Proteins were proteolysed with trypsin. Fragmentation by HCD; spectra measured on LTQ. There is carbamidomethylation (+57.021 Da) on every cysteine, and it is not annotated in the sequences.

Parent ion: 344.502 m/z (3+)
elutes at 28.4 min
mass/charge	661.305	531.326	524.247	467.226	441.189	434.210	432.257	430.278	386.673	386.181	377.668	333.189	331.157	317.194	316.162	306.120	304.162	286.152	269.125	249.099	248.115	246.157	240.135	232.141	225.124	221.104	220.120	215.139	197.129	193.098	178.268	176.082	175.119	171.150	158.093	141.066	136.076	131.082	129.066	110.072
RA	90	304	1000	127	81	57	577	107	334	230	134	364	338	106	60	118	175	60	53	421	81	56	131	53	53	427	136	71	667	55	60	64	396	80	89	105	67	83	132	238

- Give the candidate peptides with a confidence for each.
  ELQHGYER - 99%

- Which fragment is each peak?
  110.072 (Imm-H), 136.076 (Imm-Y), 158.093 (y1-NH3), 175.119 (y1), 215.139 (a2), 225.124 (b2-H2O), 286.152 (y2-H2O), 304.162 (y2), 331.157 (y5++), 386.181 (y6-H2O++), 386.673 (y6-NH3++), 467.226 (y3), 524.247 (y4), 661.305 (y5)

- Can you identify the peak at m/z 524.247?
  Ion: y4. m/z: 524.247. Corresponds to the last 4 residues (GYER), charge 1+.

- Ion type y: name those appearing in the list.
  y1, y2, y3, y4 and y5.